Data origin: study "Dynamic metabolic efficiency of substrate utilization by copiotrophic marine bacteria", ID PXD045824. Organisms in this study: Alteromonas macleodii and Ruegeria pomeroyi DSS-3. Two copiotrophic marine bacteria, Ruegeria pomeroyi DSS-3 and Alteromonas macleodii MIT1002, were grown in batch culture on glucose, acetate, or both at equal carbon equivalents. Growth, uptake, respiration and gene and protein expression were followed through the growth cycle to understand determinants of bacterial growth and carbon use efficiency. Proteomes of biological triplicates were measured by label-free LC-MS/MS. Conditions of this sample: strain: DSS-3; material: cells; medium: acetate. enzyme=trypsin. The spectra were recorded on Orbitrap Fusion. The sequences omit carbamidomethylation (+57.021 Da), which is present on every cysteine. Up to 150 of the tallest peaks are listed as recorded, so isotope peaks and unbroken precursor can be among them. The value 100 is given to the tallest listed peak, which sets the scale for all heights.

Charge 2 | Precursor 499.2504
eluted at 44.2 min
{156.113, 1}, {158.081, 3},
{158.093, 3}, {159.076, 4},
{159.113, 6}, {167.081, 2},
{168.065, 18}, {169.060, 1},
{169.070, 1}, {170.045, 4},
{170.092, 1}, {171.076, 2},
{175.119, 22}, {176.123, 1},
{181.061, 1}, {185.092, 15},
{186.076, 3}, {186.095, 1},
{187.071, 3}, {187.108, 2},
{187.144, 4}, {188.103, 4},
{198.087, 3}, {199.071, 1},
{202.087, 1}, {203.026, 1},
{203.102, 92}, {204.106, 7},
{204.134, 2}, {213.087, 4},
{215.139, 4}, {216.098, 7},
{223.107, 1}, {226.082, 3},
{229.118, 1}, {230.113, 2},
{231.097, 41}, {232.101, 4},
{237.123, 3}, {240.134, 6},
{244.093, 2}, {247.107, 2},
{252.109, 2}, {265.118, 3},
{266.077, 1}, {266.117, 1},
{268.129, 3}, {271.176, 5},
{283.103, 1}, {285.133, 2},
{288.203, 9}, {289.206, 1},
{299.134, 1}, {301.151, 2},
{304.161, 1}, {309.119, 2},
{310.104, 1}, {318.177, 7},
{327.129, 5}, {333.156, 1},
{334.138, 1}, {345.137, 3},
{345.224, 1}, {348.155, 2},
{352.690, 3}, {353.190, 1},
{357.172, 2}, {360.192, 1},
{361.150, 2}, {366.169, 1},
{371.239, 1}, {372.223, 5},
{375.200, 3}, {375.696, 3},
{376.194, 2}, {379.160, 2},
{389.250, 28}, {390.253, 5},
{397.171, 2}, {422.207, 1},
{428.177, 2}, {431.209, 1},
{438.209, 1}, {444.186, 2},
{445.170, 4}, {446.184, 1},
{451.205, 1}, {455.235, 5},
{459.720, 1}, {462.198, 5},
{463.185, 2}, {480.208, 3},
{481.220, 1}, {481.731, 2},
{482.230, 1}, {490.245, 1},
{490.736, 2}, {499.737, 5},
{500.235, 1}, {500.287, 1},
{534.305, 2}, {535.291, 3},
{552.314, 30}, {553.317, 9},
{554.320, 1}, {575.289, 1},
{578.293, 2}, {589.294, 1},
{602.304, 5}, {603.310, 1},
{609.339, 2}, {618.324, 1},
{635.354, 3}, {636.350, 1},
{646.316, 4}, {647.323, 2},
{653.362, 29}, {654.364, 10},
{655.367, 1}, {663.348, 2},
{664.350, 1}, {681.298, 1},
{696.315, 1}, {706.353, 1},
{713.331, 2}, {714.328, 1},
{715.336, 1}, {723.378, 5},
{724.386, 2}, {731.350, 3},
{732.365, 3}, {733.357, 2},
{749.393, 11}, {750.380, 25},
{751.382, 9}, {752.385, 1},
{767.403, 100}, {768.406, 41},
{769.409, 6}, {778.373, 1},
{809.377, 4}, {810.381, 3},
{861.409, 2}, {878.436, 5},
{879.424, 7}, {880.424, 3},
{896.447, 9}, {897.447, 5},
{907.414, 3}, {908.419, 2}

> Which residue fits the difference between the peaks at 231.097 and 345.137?
The residue matching the gap of 114.040 is asparagine (N), residue mass 114.043.

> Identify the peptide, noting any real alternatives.
TENTYTIR
Match confidence: 99%

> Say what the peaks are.
158.09 is y_1-NH3; 175.12 is y_1; 176.12 is y_1 13C; 187.14 is internal TI-CO; 188.10 is internal NT-CO; 198.09 is internal NT-H2O; 203.10 is a_2; 204.11 is a_2 13C; 213.09 is b_2-H2O; 215.14 is internal TI; 216.10 is internal NT; 226.08 is internal EN-H2O; 231.10 is b_2; 232.10 is b_2 13C; 237.12 is internal TY-CO; 244.09 is internal EN; 247.11 is internal TY-H2O; 265.12 is internal TY; 271.18 is y_2-NH3; 288.20 is y_2; 289.21 is y_2 13C; 318.18 is y_5-H2O^2; 327.13 is b_3-H2O; 345.14 is b_3; 361.15 is internal NTY-H2O; 371.24 is y_3-H2O; 372.22 is y_3-NH3; 375.20 is y_6-H2O^2; 375.70 is y_6-NH3^2; 376.19 is y_6-NH3^2 13C; 379.16 is internal NTY; 389.25 is y_3; 390.25 is y_3 13C; 428.18 is b_4-H2O; 446.18 is b_4; 480.21 is internal NTYT; 490.25 is precursor-H2O^2; 490.74 is precursor-NH3^2; 534.31 is y_4-H2O; 535.29 is y_4-NH3; 552.31 is y_4; 553.32 is y_4 13C; 554.32 is y_4 13C2; 635.35 is y_5-H2O; 653.36 is y_5; 654.36 is y_5 13C; 655.37 is y_5 13C2; 749.39 is y_6-H2O; 750.38 is y_6-NH3; 751.38 is y_6-NH3 13C; 752.39 is y_6-NH3 13C2; 767.40 is y_6; 768.41 is y_6 13C; 769.41 is y_6 13C2; 878.44 is y_7-H2O; 879.42 is y_7-NH3; 880.42 is y_7-NH3 13C; 896.45 is y_7; 897.45 is y_7 13C

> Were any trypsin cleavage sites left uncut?
Zero.

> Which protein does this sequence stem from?
ABC transporter, ATP-binding protein (SPO1495, Q5LTB9, Ruegeria pomeroyi), residues 2 to 9.